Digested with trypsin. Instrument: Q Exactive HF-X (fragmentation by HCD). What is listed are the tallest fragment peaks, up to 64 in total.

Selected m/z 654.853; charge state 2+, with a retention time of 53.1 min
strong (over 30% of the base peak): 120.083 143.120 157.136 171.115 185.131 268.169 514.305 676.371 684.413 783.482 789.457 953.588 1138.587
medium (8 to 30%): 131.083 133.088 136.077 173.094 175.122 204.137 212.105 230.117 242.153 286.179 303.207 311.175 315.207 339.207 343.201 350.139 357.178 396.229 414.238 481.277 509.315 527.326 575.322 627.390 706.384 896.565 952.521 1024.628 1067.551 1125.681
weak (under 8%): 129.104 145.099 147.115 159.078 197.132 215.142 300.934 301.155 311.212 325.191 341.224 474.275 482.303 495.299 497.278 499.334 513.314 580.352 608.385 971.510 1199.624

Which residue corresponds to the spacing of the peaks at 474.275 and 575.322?
The distance between the peaks is 101.047, which fits the residue mass of threonine (T), 101.048.

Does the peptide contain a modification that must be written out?
Yes: deamidation on N11.

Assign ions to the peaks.
175.122	y1 +R
474.275	y4 +ALN(deam)
575.322	y5 +T
676.371	y6 +T
789.457	y7 +L
952.521	y8 +Y
1067.551	y9 +D
1138.587	y10 +A
171.115	b2 +AV
242.153	b3 +A
357.178	b4 +D
143.120	a2
268.169	int TAL-H2O
286.179	int TAL
350.139	int ADY
136.077	imm. Y

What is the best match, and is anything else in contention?
AVADYLTTALN(deam)R
Confidence: 95%